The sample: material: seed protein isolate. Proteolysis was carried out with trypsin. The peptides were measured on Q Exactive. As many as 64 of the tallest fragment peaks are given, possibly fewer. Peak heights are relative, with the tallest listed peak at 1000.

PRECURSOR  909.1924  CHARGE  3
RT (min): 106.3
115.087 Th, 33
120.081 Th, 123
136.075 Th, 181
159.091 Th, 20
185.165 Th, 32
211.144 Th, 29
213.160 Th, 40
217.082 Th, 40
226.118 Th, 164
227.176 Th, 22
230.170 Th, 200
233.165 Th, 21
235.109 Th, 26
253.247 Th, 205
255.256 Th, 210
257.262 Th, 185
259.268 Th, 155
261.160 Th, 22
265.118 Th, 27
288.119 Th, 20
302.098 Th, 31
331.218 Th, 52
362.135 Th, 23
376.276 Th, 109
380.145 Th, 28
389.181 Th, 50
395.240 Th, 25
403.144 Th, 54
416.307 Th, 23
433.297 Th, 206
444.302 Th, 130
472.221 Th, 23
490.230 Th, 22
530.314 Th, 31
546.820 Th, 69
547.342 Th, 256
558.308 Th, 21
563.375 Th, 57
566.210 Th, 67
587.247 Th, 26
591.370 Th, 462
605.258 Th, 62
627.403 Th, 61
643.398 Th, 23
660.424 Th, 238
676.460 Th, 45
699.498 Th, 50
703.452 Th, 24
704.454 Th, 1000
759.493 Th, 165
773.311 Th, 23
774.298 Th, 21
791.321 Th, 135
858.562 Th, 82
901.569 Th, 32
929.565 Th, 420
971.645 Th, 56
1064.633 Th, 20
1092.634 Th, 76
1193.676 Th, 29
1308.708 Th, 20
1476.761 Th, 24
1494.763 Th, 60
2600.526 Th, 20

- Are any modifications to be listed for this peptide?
  Yes, the peptide has a TMT 6/10/11-plex tag on the N-terminus and a TMT 6/10/11-plex tag on K20.

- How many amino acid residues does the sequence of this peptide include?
  It contains 20 residues.

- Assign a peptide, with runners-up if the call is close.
  (+229.16)-TLFLPQYTDADFILVVLNGK(+229.16)
Chance of being right: 0.99
Not ruled out: nothing close

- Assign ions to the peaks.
  704.454 is b4 | 591.370 is b3 | 929.565 is b6 | 547.342 is y3 | 660.424 is y4 | 433.297 is y2 | 230.170 is tag ion | 136.075 is imm(Y) | 759.493 is y5 | 226.118 is internal PQ | 444.302 is b2 | 120.081 is imm(F) | 376.276 is y1 | 858.562 is y6 | 1092.634 is b7 | 605.258 is internal PQYTD | 1494.763 is b11 | 563.375 is a3 | 971.645 is y7 | 403.144 is internal TDAD | 331.218 is b1 | 389.181 is internal PQY | 676.460 is a4 | 217.082 is internal TD | 213.160 is internal LV | 901.569 is a6 | 185.165 is internal LV-CO | 302.098 is internal DAD | 530.314 is y3-NH3 | 211.144 is internal LP | 1193.676 is b8 | 380.145 is internal YTD | 265.118 is internal YT | 1476.761 is b11-H2O | 416.307 is a2 | 643.398 is y4-NH3 | 362.135 is internal YTD-H2O | 490.230 is internal PQYT | 261.160 is internal LF | 227.176 is internal IL | 233.165 is internal LF-CO | 288.119 is internal TDA | 1308.708 is b9 | 1064.633 is a7

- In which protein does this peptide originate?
  Vicilin 47k (vc-2, D3VNE2, Pisum sativum), residues 80 to 99.

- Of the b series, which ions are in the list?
  b1, b2, b3, b4, b6, b7, b8, b9 and b11.

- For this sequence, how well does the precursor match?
  theoretical_mz=909.1909; error=+1.7 ppm.